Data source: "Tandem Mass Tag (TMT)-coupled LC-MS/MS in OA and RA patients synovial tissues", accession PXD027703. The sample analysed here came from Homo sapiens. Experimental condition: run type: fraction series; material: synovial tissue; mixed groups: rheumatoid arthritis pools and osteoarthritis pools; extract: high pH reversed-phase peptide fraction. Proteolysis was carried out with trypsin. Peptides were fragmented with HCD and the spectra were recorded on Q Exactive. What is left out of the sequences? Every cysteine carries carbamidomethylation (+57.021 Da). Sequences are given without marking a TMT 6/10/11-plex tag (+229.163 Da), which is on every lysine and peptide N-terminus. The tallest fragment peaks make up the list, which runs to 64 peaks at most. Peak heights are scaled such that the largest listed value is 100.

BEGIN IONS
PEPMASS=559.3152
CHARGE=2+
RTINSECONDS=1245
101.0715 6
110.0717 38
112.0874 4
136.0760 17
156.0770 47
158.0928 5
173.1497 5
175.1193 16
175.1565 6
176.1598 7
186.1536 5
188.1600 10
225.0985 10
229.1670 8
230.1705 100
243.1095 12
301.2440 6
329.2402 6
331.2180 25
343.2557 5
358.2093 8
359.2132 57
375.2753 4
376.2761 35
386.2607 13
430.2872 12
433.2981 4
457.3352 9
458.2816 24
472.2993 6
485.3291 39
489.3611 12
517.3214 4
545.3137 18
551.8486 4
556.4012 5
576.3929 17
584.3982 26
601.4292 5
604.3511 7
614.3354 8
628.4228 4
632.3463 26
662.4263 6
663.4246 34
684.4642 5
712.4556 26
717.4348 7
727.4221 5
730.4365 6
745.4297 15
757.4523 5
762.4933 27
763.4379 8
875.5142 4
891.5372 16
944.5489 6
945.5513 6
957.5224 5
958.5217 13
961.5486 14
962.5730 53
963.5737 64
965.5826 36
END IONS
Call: VGVVQYSH - 0.99
Modified residues: only the fixed ones
Monoisotopic mass: 1116.6130 Da
Precursor error: +2.5 ppm
Explained intensity: 36%
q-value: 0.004
Protein: Collagen alpha-2(VI) chain (COL6A2, P12110)
Observed mass: 1116.616 Da
Residues the ladder does not order: none
Peak labels:
* 101.0715 = immonium Q
* 110.0717 = immonium H
* 136.0760 = immonium Y
* 156.0770 = y1+
* 225.0985 = y2-H2O+
* 230.1705 = whole tag
* 243.1095 = y2+
* 301.2440 = a1+
* 329.2402 = b1+
* 386.2607 = b2+
* 457.3352 = a3+
* 485.3291 = b3+
* 556.4012 = a4+
* 584.3982 = b4+
* 684.4642 = a5+
* 712.4556 = b5+
* 875.5142 = b6+
* 944.5489 = b7-H2O+
* 945.5513 = b7-H2O+ M+1